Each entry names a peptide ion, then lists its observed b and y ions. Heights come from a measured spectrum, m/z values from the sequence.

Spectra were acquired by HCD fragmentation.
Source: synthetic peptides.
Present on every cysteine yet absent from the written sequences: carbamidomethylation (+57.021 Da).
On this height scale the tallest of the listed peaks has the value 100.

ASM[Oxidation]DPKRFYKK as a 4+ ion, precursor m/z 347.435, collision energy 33
(147.113 57) "y1"
(159.076 6) "b2"
(275.208 12) "y2"
(306.112 3) "b3"
(322.868 32) "y7+++"
(371.224 4) "y5++"
(421.139 8) "b4"
(435.271 36) "y6++"
(438.271 2) "y3"
(483.798 100) "y7++"
(541.311 17) "y8++"
(585.340 5) "y4"
(614.829 3) "y9++"
(741.441 22) "y5"
(869.536 5) "y6"
(966.588 3) "y7"

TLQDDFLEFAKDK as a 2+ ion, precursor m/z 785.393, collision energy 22
(215.139 12) "b2"
(262.140 7) "y2"
(573.251 7) "b5"
(608.340 6) "y5"
(678.328 100) "y11++"
(734.870 10) "y12++"
(737.383 8) "y6"
(850.467 10) "y7"
(997.535 7) "y8"
(1112.562 6) "y9"
(1227.589 21) "y10"
(1355.648 18) "y11"

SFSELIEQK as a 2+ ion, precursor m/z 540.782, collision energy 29
(147.113 9) "y1"
(235.108 43) "b2"
(259.153 1) "y4++"
(275.171 13) "y2"
(315.695 1) "y5++"
(322.140 7) "b3"
(404.214 18) "y3"
(423.732 2) "y7++"
(451.182 4) "b4"
(497.266 5) "y8++"
(517.298 22) "y4"
(564.266 4) "b5"
(630.382 24) "y5"
(677.350 1) "b6"
(759.425 15) "y6"
(806.393 1) "b7"
(846.457 100) "y7"
(993.525 1) "y8"

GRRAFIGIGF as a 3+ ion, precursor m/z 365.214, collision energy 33
(166.086 100) "y1"
(185.619 4) "b3++"
(221.138 7) "b4++"
(223.108 25) "y2"
(294.672 16) "b5++"
(351.214 4) "b6++"
(379.725 89) "b7++"
(436.267 7) "b8++"
(464.777 16) "b9++"
(758.442 22) "b7"

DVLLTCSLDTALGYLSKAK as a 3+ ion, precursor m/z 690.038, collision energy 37
(147.113 75) "y1"
(215.103 100) "b2"
(328.187 54) "b3"
(433.277 31) "y4"
(546.361 37) "y5"
(766.446 74) "y7"
(814.422 31) "y15++"
(879.530 66) "y8"
(950.567 37) "y9"
(1051.615 26) "y10"
(1166.642 47) "y11"
(1366.758 31) "y13"

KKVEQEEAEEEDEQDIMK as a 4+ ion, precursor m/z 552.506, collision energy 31
(129.102 54) "b2++"
(147.113 72) "y1"
(257.197 8) "b2"
(278.153 78) "y2"
(317.665 4) "y5++"
(356.266 11) "b3"
(371.708 5) "b6++"
(391.237 31) "y3"
(436.230 18) "b7++"
(471.748 53) "b8++"
(485.308 13) "b4"
(506.264 69) "y4"
(536.269 91) "b9++"
(600.791 100) "b10++"
(613.367 12) "b5"
(634.323 72) "y5"
(665.312 29) "b11++"
(722.826 46) "b12++"
(742.409 23) "b6"
(763.365 53) "y6"
(871.452 25) "b7"
(878.392 87) "y7"
(908.890 24) "b15++"
(942.489 28) "b8"
(1007.435 19) "y8"
(1071.532 23) "b9"
(1200.574 6) "b10"

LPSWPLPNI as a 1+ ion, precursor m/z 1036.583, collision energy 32
(211.144 12) "b2"
(246.145 5) "y2"
(298.176 10) "b3"
(343.198 100) "y3"
(484.255 17) "b4"
(553.334 40) "y5"
(581.308 17) "b5"
(694.392 23) "b6"
(739.414 10) "y6"
(905.488 2) "b8"
(923.499 5) "y8"

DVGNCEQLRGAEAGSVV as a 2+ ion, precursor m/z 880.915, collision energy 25
(215.103 18) "b2"
(217.155 41) "y2"
(272.124 11) "b3"
(304.187 7) "y3"
(361.208 10) "y4"
(386.167 20) "b4"
(432.245 25) "y5"
(546.198 9) "b5"
(561.288 13) "y6"
(600.775 19) "b11++"
(665.296 47) "b12++"
(675.240 8) "b6"
(700.815 57) "b13++"
(729.326 71) "b14++"
(772.842 100) "b15++"
(773.868 21) "y15++"
(822.376 27) "b16++"
(845.448 31) "y9"
(916.383 21) "b8"
(958.532 18) "y10"
(1072.484 36) "b9"
(1086.590 12) "y11"
(1200.543 41) "b11"
(1215.633 9) "y12"
(1329.585 25) "b12"
(1375.663 10) "y13"
(1400.622 18) "b13"

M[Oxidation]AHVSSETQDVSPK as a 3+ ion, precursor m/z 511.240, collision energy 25
(147.113 5) "y1"
(219.080 1) "b2"
(244.166 24) "y2"
(271.623 3) "b5++"
(315.139 4) "b6++"
(331.198 32) "y3"
(337.179 12) "y6++"
(356.139 5) "b3"
(379.661 19) "b7++"
(387.703 37) "y7++"
(430.184 27) "b8++"
(430.266 28) "y4"
(455.207 12) "b4"
(494.214 5) "b9++"
(542.239 16) "b5"
(545.293 100) "y5"
(551.727 14) "b10++"
(601.261 3) "b11++"
(629.271 21) "b6"
(644.777 2) "b12++"
(657.320 6) "y12++"
(673.352 73) "y6"
(758.314 77) "b7"
(774.399 45) "y7"
(859.361 18) "b8"
(903.442 2) "y8"
(1102.447 6) "b10"

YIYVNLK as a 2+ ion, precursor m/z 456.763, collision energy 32
(147.113 10) "y1"
(260.197 16) "y2"
(277.155 16) "b2"
(318.689 1) "y5++"
(374.240 44) "y3"
(440.218 1) "b3"
(473.308 23) "y4"
(539.286 1) "b4"
(636.372 100) "y5"
(653.329 1) "b5"
(749.456 15) "y6"

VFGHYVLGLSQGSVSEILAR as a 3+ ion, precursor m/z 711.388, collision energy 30
(175.119 10) "y1"
(246.156 10) "y2"
(247.144 2) "b2"
(304.166 1) "b3"
(359.240 14) "y3"
(437.235 3) "b8++"
(441.224 6) "b4"
(472.324 21) "y4"
(493.777 6) "b9++"
(530.293 1) "y10++"
(537.293 5) "b10++"
(573.809 1) "y11++"
(601.367 21) "y5"
(604.288 21) "b5"
(629.833 9) "b12++"
(673.349 2) "b13++"
(688.399 100) "y6"
(703.356 25) "b6"
(787.467 32) "y7"
(816.440 23) "b7"
(873.462 44) "b8"
(874.499 36) "y8"
(931.521 85) "y9"
(986.546 32) "b9"
(1059.579 14) "y10"
(1073.578 10) "b10"
(1146.611 11) "y11"
(1201.636 1) "b11"
(1258.658 2) "b12"
(1345.690 1) "b13"

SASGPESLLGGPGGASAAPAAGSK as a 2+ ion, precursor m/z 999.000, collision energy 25
(147.113 3) "y1"
(159.076 1) "b2"
(234.145 4) "y2"
(291.166 21) "y3"
(362.203 13) "y4"
(433.241 4) "y5"
(529.225 6) "b6"
(530.293 100) "y6"
(601.330 24) "y7"
(616.257 8) "b7"
(634.833 1) "y16++"
(672.367 8) "y8"
(729.341 18) "b8"
(734.891 1) "y18++"
(759.400 17) "y9"
(799.413 1) "y19++"
(830.437 8) "y10"
(842.425 23) "b9"
(847.939 13) "y20++"
(876.450 12) "y21++"
(887.458 8) "y11"
(899.447 10) "b10"
(919.966 12) "y22++"
(944.480 4) "y12"
(956.468 14) "b11"
(1041.532 48) "y13"
(1098.554 43) "y14"
(1110.543 2) "b13"
(1155.575 95) "y15"
(1167.564 3) "b14"
(1238.601 6) "b15"
(1268.659 46) "y16"
(1325.633 3) "b16"
(1381.743 8) "y17"
(1396.670 3) "b17"
(1467.707 14) "b18"
(1635.797 1) "b20"
(1706.834 2) "b21"

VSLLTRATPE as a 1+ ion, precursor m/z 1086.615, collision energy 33
(148.060 3) "y1"
(187.108 8) "b2"
(245.113 51) "y2"
(300.192 42) "b3"
(346.161 16) "y3"
(413.276 23) "b4"
(514.324 9) "b5"
(573.299 13) "y5"
(670.425 100) "b6"
(674.347 18) "y6"
(741.462 32) "b7"
(787.431 8) "y7"
(842.509 55) "b8"
(900.515 11) "y8"
(939.562 12) "b9"

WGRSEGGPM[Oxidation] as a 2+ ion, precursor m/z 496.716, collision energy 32
(166.053 14) "y1"
(244.108 1) "b2"
(263.106 77) "y2"
(308.646 1) "b5++"
(320.127 15) "y3"
(365.667 3) "b7++"
(377.149 6) "y4"
(400.209 6) "b3"
(414.193 5) "b8++"
(487.241 3) "b4"
(593.224 1) "y6"
(616.284 11) "b5"
(673.305 16) "b6"
(730.327 100) "b7"
(749.325 3) "y7"
(806.346 19) "y8"
(827.379 1) "b8"